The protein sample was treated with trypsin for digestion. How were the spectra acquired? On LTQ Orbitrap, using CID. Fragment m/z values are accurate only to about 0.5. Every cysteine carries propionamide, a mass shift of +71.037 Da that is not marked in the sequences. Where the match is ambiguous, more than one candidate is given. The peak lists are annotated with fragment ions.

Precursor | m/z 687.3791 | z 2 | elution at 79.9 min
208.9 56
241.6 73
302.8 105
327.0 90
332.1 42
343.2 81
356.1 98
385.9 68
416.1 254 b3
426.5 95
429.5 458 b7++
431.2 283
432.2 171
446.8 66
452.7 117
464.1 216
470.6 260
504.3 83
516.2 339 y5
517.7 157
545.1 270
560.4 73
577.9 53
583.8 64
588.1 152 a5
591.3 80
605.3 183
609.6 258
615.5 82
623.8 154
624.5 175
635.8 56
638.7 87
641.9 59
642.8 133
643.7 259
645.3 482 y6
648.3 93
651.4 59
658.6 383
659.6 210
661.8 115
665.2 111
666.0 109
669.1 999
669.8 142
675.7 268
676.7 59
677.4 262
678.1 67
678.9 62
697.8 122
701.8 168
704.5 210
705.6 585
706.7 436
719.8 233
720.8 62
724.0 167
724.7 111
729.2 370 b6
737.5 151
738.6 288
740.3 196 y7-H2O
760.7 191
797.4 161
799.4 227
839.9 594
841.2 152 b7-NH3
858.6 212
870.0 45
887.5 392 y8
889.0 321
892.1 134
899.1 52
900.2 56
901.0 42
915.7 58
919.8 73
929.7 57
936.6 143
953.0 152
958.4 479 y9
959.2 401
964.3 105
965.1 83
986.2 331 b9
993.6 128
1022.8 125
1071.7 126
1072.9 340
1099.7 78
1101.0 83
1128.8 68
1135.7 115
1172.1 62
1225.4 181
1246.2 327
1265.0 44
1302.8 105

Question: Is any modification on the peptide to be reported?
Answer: No modifications to list.

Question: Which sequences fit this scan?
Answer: CKLAELEGALQK
Confidence in the match: 98%

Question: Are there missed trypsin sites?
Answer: The number of missed sites is 1: after K2.

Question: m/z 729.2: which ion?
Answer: m/z 729.2 is assigned as b6, that is, the first 6 residues (CKLAEL), charge 1+.

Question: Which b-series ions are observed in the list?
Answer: b3, b6, b7 and b9.